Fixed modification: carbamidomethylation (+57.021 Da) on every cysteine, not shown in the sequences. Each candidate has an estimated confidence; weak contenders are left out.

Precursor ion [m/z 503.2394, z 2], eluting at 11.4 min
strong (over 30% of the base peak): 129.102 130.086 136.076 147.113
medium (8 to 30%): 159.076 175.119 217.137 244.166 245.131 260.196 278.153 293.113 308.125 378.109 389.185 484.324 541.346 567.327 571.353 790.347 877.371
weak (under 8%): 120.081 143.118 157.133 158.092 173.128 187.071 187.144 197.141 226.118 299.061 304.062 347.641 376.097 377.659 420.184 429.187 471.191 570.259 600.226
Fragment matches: 129.10 is y1-H2O; 130.09 is y1-NH3; 136.08 is imm. Y; 147.11 is y1; 278.15 is y2; 308.13 is internal SGY; 389.19 is y3-H2O; 471.19 is internal SGYY; 570.26 is y4; 790.35 is y6; 877.37 is y7
Candidate: KSGYYEMK
Certainty: 99%
Formula: C45H68N10O14S | Precursor mass error: +0.5 ppm

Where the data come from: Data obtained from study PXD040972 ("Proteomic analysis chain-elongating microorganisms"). Conditions of this sample: organism: Clostridium kluyveri-dominated enrichment culture; material: cell pellet; medium: mineral medium. Enzymatic digestion was performed using trypsin. Spectra were recorded on Q Exactive using HCD fragmentation.